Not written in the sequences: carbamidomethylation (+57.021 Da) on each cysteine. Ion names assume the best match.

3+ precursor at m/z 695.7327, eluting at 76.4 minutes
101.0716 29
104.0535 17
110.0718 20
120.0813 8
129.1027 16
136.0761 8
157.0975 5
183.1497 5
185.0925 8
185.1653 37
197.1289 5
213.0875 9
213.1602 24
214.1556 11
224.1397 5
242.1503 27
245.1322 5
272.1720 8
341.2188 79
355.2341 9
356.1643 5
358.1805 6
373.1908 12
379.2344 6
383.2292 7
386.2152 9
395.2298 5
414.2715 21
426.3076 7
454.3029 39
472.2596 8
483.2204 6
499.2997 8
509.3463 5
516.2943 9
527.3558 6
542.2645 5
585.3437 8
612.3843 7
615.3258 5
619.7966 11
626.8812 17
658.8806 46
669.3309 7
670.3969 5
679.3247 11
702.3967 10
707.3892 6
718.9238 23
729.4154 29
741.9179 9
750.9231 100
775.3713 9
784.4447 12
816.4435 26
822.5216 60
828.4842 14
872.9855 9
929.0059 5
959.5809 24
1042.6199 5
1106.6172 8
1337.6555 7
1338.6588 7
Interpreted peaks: y2 (272.1720) | y3 (386.2152) | y4 (499.2997) | y5 (612.3843) | y7 (822.5216) | y8 (959.5809) | y9 (1106.6172) | y11++ (658.8806) | y12++ (702.3967) | y13++ (750.9231) | y14++ (816.4435) | y15++ (872.9855) | b2 (213.1602) | b3 (341.2188) | b4 (454.3029) | b5 (585.3437) | y9-CH4SO (1042.6199) | y11-CH4SO++ (626.8812) | y12-CH4SO++ (670.3969) | y13-CH4SO++ (718.9238) | y13-H2O++ (741.9179) | y14-CH4SO++ (784.4447) | a2 (185.1653) | a4 (426.3076) | internal PS-CO (157.0975) | internal PS (185.0925) | internal IQ-CO (214.1556) | internal IQ (242.1503) | internal LM (245.1322) | internal IQL (355.2341) | internal PIM[+15.9949] (358.1805) | internal QLM (373.1908) | internal PSPI (395.2298) | internal PSPIM[+15.9949] (542.2645) | internal PSPIM[+15.9949]H (679.3247) | Q immonium (101.0716) | M immonium (104.0535) | H immonium (110.0718)
Leading candidate: VIQLMPSPIM[+15.9949]HPLILNPR [99%]
Calculated mass: 2084.1639 Da
Error: +5.9 ppm
Explained intensity: 76%
Taxon: Homo sapiens
Order not shown by the fragments: V1-I2, P8-I9, P12-L13, P17-R18

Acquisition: The sample comes from Homo sapiens. Experimental condition: strain: U2OS; material: cells; method: Q Exactive HF. The protease here was trypsin. MS2 fragmentation method: HCD.